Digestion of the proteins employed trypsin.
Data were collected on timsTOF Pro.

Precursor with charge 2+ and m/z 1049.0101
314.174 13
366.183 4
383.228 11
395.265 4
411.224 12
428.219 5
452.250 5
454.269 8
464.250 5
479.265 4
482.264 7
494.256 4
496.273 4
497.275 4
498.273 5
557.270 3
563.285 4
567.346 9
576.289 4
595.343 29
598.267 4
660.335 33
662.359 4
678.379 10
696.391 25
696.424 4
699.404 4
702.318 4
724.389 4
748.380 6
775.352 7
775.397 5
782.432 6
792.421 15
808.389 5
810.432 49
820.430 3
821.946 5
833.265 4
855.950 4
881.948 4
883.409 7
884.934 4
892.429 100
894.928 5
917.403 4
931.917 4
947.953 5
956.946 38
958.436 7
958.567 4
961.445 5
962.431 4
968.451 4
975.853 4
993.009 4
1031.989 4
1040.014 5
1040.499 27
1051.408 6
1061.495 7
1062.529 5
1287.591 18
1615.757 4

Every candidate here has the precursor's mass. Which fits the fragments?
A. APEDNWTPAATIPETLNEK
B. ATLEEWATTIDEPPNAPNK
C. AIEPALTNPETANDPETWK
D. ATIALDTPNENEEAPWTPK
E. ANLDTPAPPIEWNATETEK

C, which is AIEPALTNPETANDPETWK. For the b and y ions, the match counts are 0 for A, 0 for B, 15 for C, 0 for D and 0 for E.

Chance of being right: 99%
Matched peaks: 563.29 = y4, 660.34 = y5, 775.35 = y6, 1061.50 = y9, 1287.59 = y11, 1615.76 = y14, 808.39 = y14^2, 892.43 = y16^2, 956.95 = y17^2, 314.17 = b3, 411.22 = b4, 482.26 = b5, 595.34 = b6, 696.39 = b7, 810.43 = b8, 883.41 = y16-H2O^2, 947.95 = y17-H2O^2, 464.25 = b5-H2O, 678.38 = b7-H2O, 792.42 = b8-H2O, 383.23 = a4, 454.27 = a5, 1040.01 = p-H2O^2, 1040.50 = p-NH3^2, 497.28 = internal-PALTN